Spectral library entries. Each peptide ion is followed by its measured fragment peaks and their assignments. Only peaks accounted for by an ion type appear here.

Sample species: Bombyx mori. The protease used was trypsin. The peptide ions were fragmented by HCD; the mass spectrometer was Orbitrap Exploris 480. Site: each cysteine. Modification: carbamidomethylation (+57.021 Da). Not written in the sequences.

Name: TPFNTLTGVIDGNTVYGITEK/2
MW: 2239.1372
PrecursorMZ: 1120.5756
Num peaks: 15
171.114 48 a2
199.108 44 b2
377.204 58 y3
460.219 52 b4
547.310 77 y5
561.266 48 b5
710.373 96 y6
733.374 45 y14++
1081.553 71 y10
1111.576 72 p-H2O++
1112.060 100 p-NH3++
1196.586 69 y11
1309.667 77 y12
1465.760 89 y14
1566.810 100 y15
Probability correct: 99%

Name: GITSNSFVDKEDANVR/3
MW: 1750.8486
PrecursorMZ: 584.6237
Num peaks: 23
161.092 17 TS-CO internal
171.113 51 b2
175.119 56 y1
189.087 15 TS internal
202.083 20 SN internal
390.164 13 TSNS internal
459.269 46 y4
523.270 16 y9++
574.296 37 y5
596.803 22 y10++
640.320 26 y11++
697.338 34 y12++
703.339 57 y6
732.347 12 y13-NH3++
740.857 43 y13++
782.375 15 y14-H2O++
782.873 16 y14-NH3++
791.381 85 y14++
831.434 48 y7
946.461 100 y8
1045.527 61 y9
1192.602 25 y10
1279.635 14 y11
Probability correct: 99%

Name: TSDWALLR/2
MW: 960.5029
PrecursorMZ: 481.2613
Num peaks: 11
159.092 67 imm. W
161.092 80 a2
175.120 90 y1
189.087 31 b2
286.104 19 b3-H2O
288.203 19 y2
401.288 42 y3
472.326 98 y4
658.406 100 y5
773.433 97 y6
860.464 42 y7
Probability correct: 99%

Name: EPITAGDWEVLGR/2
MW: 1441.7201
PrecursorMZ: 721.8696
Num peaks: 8
175.119 72 y1
199.108 20 a2
209.093 25 b2-H2O
759.418 46 y6
931.466 100 y8
1002.505 69 y9
1103.551 82 y10
1216.630 20 y11
Probability correct: 99%